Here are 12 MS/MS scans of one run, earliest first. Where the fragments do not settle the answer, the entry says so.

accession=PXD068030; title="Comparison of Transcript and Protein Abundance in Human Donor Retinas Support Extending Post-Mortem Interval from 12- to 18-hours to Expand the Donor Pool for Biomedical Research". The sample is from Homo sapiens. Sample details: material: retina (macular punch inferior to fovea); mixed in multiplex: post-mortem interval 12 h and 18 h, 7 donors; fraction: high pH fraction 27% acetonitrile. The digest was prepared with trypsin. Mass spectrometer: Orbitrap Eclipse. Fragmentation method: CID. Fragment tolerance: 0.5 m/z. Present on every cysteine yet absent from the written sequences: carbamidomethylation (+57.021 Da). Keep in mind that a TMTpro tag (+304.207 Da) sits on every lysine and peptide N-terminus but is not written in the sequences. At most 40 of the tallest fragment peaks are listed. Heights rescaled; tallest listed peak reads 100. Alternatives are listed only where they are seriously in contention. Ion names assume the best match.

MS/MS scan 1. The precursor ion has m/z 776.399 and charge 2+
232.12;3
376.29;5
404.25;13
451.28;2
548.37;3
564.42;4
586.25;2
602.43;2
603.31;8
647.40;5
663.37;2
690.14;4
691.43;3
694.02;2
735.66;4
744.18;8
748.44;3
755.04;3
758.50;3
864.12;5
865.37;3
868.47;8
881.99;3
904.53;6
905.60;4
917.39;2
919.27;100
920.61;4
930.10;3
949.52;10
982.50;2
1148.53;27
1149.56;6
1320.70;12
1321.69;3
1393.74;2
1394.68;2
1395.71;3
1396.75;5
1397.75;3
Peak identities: 232.12: y_2; 603.31: y_5; 1148.53: y_9; 404.25: b_1; 949.52: b_5; 1320.70: b_8; 586.25: y_5-NH3; 376.29: a_1; 1149.56: y_9 13C; 1321.69: b_8 13C
Proposed sequence: VPWFDQQN(deam)GR
Est. probability: 0.50
Alternatives: anything else, 0.50

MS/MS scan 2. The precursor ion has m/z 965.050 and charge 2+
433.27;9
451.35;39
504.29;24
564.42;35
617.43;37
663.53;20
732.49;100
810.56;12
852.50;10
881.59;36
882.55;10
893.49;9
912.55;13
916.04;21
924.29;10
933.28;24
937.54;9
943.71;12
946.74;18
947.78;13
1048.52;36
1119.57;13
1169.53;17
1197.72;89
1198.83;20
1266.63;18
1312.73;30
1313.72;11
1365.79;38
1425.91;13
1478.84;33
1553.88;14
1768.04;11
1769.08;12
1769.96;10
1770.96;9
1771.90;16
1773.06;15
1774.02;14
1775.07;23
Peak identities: 451.35: y_1; 564.42: y_2; 663.53: y_3; 810.56: y_4; 881.59: y_5; 1197.72: y_8; 1312.73: y_9; 1425.91: y_10; 1553.88: y_12; 433.27: b_2; 504.29: b_3; 617.43: b_4; 732.49: b_5; 1048.52: b_8; 1119.57: b_9; 1266.63: b_10; 1365.79: b_11; 1478.84: b_12; 882.55: y_5 13C; 1198.83: y_8 13C; 1313.72: y_9 13C
Proposed sequence: AGALN(deam)SNDAFVLK
Est. probability: 0.98
Chemical formula: C74[13C]14H143N17[15N]4O26; Intensity explained: 71%; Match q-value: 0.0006; Residues the ladder does not order: S6-D8

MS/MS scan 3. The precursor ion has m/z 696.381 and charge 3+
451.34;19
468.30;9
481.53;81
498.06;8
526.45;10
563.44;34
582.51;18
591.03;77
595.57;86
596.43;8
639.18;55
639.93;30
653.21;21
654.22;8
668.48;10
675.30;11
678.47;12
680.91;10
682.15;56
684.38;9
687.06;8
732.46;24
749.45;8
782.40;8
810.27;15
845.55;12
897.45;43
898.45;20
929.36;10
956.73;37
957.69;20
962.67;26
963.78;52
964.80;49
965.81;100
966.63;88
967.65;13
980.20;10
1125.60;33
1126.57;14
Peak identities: 749.45: y_6; 481.53: y_8^2+; 595.57: y_10^2+; 810.27: y_14^2+; 468.30: b_1; 782.40: b_4; 897.45: b_5; 1125.60: b_7; 563.44: b_7^2+; 956.73: b_14^2+; 732.46: y_6-NH3; 845.55: y_7-NH3; 653.21: y_11^2+ or b_3; 898.45: b_5 13C; 1126.57: b_7 13C
Proposed sequence: YGQEDIDVIGLTFRR via the M+1 peak
Est. probability: 0.99
Chemical formula: C87[13C]7H149N23[15N]2O28; Intensity explained: 38%; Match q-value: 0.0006; Residues the ladder does not order: G2-E4, I6-D7, V8-I9, G10-R14

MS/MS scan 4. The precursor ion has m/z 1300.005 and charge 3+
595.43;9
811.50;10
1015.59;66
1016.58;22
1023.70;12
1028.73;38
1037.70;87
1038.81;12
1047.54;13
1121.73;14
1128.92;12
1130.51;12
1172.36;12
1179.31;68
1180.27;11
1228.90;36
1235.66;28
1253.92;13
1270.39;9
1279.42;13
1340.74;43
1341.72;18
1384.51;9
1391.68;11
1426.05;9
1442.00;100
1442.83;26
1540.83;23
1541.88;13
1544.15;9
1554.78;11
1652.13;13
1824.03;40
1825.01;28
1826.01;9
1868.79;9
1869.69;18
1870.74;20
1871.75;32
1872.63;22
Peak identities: 595.43: y_3; 811.50: y_5; 1015.59: y_7; 1130.51: y_8; 1340.74: y_10; 1540.83: y_12; 1824.03: y_15; 1128.92: y_16^2+; 1172.36: y_17^2+; 1253.92: y_18^2+; 1426.05: y_21^2+; 1047.54: b_6; 1391.68: b_9; 1554.78: b_10; 1037.70: b_12^2+; 1121.73: b_14^2+; 1179.31: b_15^2+; 1228.90: b_16^2+; 1279.42: b_17^2+; 1384.51: b_19^2+; 1442.00: b_20^2+; 1544.15: b_22^2+; 1652.13: b_24^2+; 1028.73: b_12-H2O^2+; 1270.39: b_17-H2O^2+; 1016.58: y_7 13C; 1341.72: y_10 13C; 1541.88: y_12 13C; 1825.01: y_15 13C
Proposed sequence: YESSLYSQEYSKPADVTPLN(deam)GFSEGSK via the M+1 peak
Est. probability: 0.90
Chemical formula: C156[13C]21H269N33[15N]6O58; Intensity explained: 79%; Residues the ladder does not order: Y1-Y6, S7-E9, P13-A14, P18-L19, G21-F22, S23-E24, G25-K27

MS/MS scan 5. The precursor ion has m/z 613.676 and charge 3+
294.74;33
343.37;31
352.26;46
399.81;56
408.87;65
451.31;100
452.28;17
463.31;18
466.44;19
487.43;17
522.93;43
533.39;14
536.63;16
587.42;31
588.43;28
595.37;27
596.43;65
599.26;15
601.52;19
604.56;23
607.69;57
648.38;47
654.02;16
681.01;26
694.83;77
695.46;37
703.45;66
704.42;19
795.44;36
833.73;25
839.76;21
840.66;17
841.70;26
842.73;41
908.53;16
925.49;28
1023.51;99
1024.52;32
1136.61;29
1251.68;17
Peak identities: 451.31: y_1; 588.43: y_2; 294.74: y_2^2+; 703.45: y_3; 352.26: y_3^2+; 408.87: y_4^2+; 466.44: y_5^2+; 522.93: y_6^2+; 596.43: y_7^2+; 654.02: y_8^2+; 533.39: b_2; 648.38: b_3; 795.44: b_4; 908.53: b_5; 1023.51: b_6; 1136.61: b_7; 1251.68: b_8; 694.83: b_9^2+; 607.69: p-H2O^3+; 452.28: y_1 13C; 704.42: y_3 13C; 1024.52: b_6 13C
Proposed sequence: LDDFLDLN(deam)HK
Est. probability: 0.99
Chemical formula: C71[13C]14H133N15[15N]4O25; Intensity explained: 67%; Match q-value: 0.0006; Residues the ladder does not order: L1-D2

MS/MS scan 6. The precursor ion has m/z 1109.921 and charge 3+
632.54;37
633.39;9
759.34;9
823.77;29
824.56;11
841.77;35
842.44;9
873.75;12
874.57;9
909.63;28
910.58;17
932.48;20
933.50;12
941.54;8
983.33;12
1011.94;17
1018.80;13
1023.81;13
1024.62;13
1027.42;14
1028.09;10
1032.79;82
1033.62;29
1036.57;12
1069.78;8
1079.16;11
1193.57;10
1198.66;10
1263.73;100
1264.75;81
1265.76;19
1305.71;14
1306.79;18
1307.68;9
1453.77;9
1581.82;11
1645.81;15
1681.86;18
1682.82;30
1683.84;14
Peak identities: 909.63: y_5; 1263.73: y_8; 632.54: y_8^2+; 1645.81: y_12; 823.77: y_12^2+; 1011.94: y_15^2+; 932.48: b_7; 1305.71: b_10; 1681.86: b_13; 841.77: b_13^2+; 983.33: b_16^2+; 1032.79: b_17^2+; 910.58: y_5 13C; 933.50: b_7 13C; 1264.75: y_8 13C
Proposed sequence: GAGPESEPYIFQTPEGVPEQPTFLK via the M+1 peak
Est. probability: 0.70
Alternatives: GAGPESEPYIFQ(deam)TPEGVPEQPTFLK, 0.20
Either deamidation, or the instrument picked a heavier isotope.

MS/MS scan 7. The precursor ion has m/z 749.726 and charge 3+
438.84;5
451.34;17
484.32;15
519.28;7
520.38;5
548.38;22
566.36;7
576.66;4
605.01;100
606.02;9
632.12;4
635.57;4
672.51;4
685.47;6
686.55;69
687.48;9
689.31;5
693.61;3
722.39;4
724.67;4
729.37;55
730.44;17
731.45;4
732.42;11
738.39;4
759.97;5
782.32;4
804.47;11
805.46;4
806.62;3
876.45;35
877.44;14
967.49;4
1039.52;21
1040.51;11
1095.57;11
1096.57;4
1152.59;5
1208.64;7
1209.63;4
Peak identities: 729.37: y_6; 876.45: y_7; 438.84: y_7^2+; 1039.52: y_8; 1152.59: y_9; 722.39: y_11^2+; 689.31: b_4; 804.47: b_5; 967.49: b_6; 484.32: b_6^2+; 1095.57: b_7; 1208.64: b_8; 605.01: b_8^2+; 686.55: b_9^2+; 759.97: b_10^2+; 548.38: a_3; 730.44: y_6 13C; 805.46: b_5 13C; 877.44: y_7 13C; 1040.51: y_8 13C; 1096.57: b_7 13C; 1209.63: b_8 13C
Proposed sequence: VN(deam)GIDYQLYFPITQDR
Est. probability: 0.95
Chemical formula: C97[13C]7H156N22[15N]2O31; Intensity explained: 80%; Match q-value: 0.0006; Residues the ladder does not order: V1-I4, P11-R16

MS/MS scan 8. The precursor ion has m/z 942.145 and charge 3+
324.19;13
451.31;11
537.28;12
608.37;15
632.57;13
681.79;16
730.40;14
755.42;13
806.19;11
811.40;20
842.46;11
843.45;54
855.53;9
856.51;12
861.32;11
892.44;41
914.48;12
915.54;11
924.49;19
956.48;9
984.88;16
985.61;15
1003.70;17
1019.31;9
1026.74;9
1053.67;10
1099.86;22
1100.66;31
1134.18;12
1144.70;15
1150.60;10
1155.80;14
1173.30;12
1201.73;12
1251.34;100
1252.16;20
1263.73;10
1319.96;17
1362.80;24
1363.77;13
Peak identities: 324.19: y_3; 537.28: y_6; 608.37: y_7; 755.42: y_8; 856.51: y_9; 1003.70: b_7; 1150.60: b_8; 1263.73: b_9; 632.57: b_9^2+; 1362.80: b_10; 806.19: b_12^2+; 1173.30: b_19^2+; 1251.34: b_21^2+; 1319.96: b_22^2+; 1026.74: b_16-H2O^2+; 985.61: y_10 or b_7-H2O; 1363.77: b_10 13C
Proposed sequence: TNTPADVFIVFTDNETFAGGVHPA
Est. probability: 0.99
Chemical formula: C122[13C]7H191N29[15N]2O40; Intensity explained: 44%; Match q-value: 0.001; Residues the ladder does not order: T1-V7, F11-T12, D13-E15, G20-V21, P23-A24

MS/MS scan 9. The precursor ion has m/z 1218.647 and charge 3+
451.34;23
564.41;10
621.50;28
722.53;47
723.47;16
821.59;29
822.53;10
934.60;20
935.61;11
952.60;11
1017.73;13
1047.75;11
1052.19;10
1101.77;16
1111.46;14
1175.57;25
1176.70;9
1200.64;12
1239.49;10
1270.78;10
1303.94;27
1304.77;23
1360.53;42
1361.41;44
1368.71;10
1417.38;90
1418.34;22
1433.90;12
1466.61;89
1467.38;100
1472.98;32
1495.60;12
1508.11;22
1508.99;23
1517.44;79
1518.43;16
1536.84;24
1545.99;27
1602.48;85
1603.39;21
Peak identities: 451.34: y_1; 564.41: y_2; 621.50: y_3; 722.53: y_4; 821.59: y_5; 934.60: y_6; 1047.75: y_7; 1433.90: y_10; 1270.78: b_9; 952.60: b_14^2+; 1111.46: b_17^2+; 1175.57: b_18^2+; 1239.49: b_19^2+; 1303.94: b_20^2+; 1360.53: b_21^2+; 1417.38: b_22^2+; 1466.61: b_23^2+; 1517.44: b_24^2+; 1545.99: b_25^2+; 1602.48: b_26^2+; 1536.84: b_25-H2O^2+; 723.47: y_4 13C; 935.61: y_6 13C
Proposed sequence: Q(deam)FAPIHAEAPEFMEMSVEQEILVTGIK
Est. probability: 0.95
Chemical formula: C153[13C]14H263N33[15N]4O49S2; Intensity explained: 65%; Residues the ladder does not order: Q1-A9, P10-E14, M15-V17

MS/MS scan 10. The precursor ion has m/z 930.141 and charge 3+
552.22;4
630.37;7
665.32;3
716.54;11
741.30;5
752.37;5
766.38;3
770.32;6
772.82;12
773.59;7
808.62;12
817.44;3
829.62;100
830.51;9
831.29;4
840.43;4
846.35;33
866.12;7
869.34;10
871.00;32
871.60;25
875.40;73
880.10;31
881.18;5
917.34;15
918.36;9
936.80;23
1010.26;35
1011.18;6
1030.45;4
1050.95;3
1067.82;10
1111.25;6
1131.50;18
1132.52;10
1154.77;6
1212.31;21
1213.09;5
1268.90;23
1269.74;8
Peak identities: 770.32: y_7; 917.34: y_8; 1030.45: y_9; 1131.50: y_10; 630.37: b_5^2+; 716.54: b_7^2+; 772.82: b_8^2+; 829.62: b_9^2+; 880.10: b_10^2+; 936.80: b_11^2+; 1010.26: b_12^2+; 1067.82: b_13^2+; 1111.25: b_14^2+; 1154.77: b_15^2+; 1212.31: b_16^2+; 1268.90: b_17^2+; 752.37: y_7-H2O; 871.00: b_10-H2O^2+; 918.36: y_8 13C; 1132.52: y_10 13C
Proposed sequence: YKDEDGDLITIFDSSDLSF
Est. probability: 0.99
Chemical formula: C113[13C]14H192N22[15N]4O43; Intensity explained: 63%; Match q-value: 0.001; Residues the ladder does not order: Y1-D5, G6-D7, S18-F19

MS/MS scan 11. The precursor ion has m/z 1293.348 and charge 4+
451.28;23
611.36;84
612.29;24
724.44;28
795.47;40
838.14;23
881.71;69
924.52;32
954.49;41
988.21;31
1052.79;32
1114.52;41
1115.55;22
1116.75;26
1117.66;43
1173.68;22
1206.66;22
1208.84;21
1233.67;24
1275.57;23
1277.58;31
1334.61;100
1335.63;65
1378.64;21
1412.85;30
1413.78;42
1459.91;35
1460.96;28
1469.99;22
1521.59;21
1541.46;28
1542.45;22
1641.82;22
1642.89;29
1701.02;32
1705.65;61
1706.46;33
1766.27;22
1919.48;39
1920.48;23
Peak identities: 451.28: y_1; 611.36: y_2; 724.44: y_3; 795.47: y_4; 924.52: y_5; 838.14: y_12^2+; 881.71: y_13^2+; 988.21: y_16^2+; 1052.79: y_17^2+; 1173.68: y_19^2+; 1459.91: y_23^2+; 1541.46: y_24^2+; 1701.02: y_27^2+; 954.49: b_6; 1114.52: b_7; 1277.58: b_8; 1334.61: b_9; 1641.82: b_12; 1208.84: b_18^2+; 1412.85: b_21^2+; 1469.99: b_22^2+; 1705.65: b_27^2+; 612.29: y_2 13C; 1115.55: b_7 13C; 1335.63: b_9 13C
Proposed sequence: VYGGCLCYGPPIEN(deam)GFYYDMYLEEGGVSSNDFSSLEALCK
Est. probability: 0.75
Alternatives: VYGGCLCYGPPIENGFYYDMYLEEGGVSSN(deam)DFSSLEALCK, 0.15

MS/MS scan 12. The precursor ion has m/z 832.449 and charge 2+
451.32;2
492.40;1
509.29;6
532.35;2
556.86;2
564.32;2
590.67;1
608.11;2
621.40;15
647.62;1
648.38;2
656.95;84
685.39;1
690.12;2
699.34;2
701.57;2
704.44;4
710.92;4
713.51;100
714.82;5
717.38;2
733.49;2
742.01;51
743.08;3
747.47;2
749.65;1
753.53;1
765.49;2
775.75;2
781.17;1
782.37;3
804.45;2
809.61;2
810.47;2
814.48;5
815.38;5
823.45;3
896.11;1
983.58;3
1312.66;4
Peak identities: 765.49: b_4; 983.58: b_6; 1312.66: b_9; 823.45: p-H2O^2+
Proposed sequence: TVLFAFEEAIGY
Est. probability: 0.90
Chemical formula: C74[13C]7H119N13[15N]2O22; Intensity explained: 4%; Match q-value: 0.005; Residues the ladder does not order: T1-F4, A5-F6, E7-A9, I10-Y12